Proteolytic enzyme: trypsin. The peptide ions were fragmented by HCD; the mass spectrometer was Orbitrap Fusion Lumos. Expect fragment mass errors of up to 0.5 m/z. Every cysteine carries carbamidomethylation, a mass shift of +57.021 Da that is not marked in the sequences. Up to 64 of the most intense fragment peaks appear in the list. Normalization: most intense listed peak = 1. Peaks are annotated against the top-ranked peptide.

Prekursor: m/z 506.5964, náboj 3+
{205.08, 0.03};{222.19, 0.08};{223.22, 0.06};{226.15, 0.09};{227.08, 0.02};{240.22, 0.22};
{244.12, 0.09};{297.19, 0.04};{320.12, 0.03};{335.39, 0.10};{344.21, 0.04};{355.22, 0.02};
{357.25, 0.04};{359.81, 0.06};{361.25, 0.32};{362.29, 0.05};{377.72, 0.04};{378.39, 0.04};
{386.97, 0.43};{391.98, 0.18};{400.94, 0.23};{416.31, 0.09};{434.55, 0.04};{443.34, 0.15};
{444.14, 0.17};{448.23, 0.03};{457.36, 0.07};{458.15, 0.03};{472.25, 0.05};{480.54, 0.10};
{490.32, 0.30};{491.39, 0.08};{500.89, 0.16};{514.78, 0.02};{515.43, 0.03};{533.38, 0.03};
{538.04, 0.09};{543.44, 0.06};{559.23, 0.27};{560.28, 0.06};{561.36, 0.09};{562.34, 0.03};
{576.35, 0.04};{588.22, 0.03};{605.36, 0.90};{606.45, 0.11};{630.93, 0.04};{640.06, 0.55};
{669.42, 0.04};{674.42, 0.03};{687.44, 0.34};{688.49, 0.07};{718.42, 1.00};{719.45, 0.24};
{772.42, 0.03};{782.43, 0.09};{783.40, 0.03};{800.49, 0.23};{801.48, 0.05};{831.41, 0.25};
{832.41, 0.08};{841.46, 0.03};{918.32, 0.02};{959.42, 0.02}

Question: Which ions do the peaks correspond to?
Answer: 718.42: y5 | 605.36: y4 | 640.06: y10 2+ | 386.97: b10 3+ | 687.44: b6 | 361.25: y2 | 490.32: y3 | 559.23: b5 | 831.41: y6 | 719.45: y5 M+1 | 800.49: b7 | 400.94: b7 2+ | 240.22: b2 | 391.98: b7-H2O 2+ | 444.14: b4 | 500.89: precursor-H2O 3+ | 606.45: y4 M+1 | 480.54: y7 2+ | 335.39: b6-H2O 2+ | 538.04: y8 2+ | 416.31: y6 2+ or a4 | 782.43: b7-H2O | 222.19: b2-H2O | 832.41: y6 M+1 | 491.39: y3 M+1 | 457.36: b8 2+ | 688.49: b6 M+1 | 560.28: b5 M+1 | 472.25: y3-H2O | 362.29: y2 M+1 | 801.48: b7 M+1 | 297.19: b3 | 669.42: b6-H2O | 783.40: b7-H2O M+1

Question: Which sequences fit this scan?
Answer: (pyro)-QKGFDKIIDEWR
Probability: 99%